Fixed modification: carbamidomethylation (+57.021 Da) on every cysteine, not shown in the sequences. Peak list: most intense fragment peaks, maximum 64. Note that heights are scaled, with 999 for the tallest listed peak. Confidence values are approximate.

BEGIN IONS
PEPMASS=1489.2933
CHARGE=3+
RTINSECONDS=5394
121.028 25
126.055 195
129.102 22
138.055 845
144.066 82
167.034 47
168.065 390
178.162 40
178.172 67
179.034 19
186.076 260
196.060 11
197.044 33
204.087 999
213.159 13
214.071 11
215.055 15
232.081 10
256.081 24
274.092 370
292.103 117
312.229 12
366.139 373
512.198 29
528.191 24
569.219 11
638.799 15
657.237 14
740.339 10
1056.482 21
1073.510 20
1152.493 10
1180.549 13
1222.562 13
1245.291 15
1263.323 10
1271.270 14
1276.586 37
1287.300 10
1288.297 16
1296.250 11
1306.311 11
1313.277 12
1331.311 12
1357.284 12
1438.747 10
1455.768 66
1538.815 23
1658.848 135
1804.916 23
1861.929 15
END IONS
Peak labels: 1073.510 y10; 213.159 b2; 312.229 b3; 129.102 y1-H2O; 1056.482 y10-NH3; 138.055 HexNAc fragment oxonium; 144.066 HexNAc fragment oxonium; 168.065 HexNAc-2H2O oxonium; 186.076 HexNAc-H2O oxonium; 204.087 HexNAc oxonium; 366.139 HexHexNAc oxonium; 512.198 HexHexNAcFuc oxonium; 528.191 Hex2HexNAc oxonium; 1455.768 Y0; 1658.848 Y1; 1804.916 Y1+Fuc; 1861.929 Y2
Best candidate: VLVAPPSEEANTTK carrying about 3010 Da of N-glycan of unsettled composition (confidence 90%)

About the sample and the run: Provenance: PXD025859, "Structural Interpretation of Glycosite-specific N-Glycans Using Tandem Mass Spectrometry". Sample details: organism: Mus musculus; material: brain; treatment: untreated; extract: C18 desalting, MAX then HILIC glycopeptide enrichment. The peptides result from digestion with trypsin. Instrument: Orbitrap Fusion Lumos (fragmentation by HCD).